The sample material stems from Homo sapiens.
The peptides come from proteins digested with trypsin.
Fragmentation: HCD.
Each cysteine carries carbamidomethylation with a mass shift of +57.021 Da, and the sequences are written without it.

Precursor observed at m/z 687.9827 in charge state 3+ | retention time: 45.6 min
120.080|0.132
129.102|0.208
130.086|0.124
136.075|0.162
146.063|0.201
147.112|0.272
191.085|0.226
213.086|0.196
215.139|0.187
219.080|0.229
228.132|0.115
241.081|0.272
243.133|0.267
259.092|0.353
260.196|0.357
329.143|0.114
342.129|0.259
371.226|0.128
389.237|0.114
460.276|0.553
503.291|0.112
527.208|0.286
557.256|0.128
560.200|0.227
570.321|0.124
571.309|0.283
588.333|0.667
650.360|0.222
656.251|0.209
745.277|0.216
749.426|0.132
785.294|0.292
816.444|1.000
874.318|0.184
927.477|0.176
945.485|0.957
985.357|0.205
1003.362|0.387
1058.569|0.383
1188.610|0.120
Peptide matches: {"MSPDEGQEELEEVQAELK as its M+1 isotope": "probable, 90%"}
Mods: none; Elemental formula: C85H137N21O36S; Calculated monoisotopic mass: 2059.9256 Da; Protein match: Putative divalent cation/proton antiporter TMEM165 (TMEM165, Q9HC07); Location: 181-198; Species: Homo sapiens
Peak annotations: 129.10 y1-H2O, 130.09 y1-NH3, 147.11 y1, 191.09 a2, 213.09 int(PD), 215.14 int(EL-CO), 219.08 b2, 228.13 int(VQ), 241.08 int(EE-H2O), 243.13 int(EL), 259.09 int(EE), 260.20 y2, 329.14 int(QAE), 342.13 int(PDE), 371.23 y3-H2O, 389.24 y3, 460.28 y4, 527.21 int(PDEGQ), 560.20 b5, 570.32 y5-H2O, 571.31 y5-NH3, 588.33 y5, 656.25 int(PDEGQE), 745.28 b7, 816.44 y7, 874.32 b8, 927.48 y8-H2O, 945.49 y8, 985.36 b9-H2O, 1003.36 b9, 1058.57 y9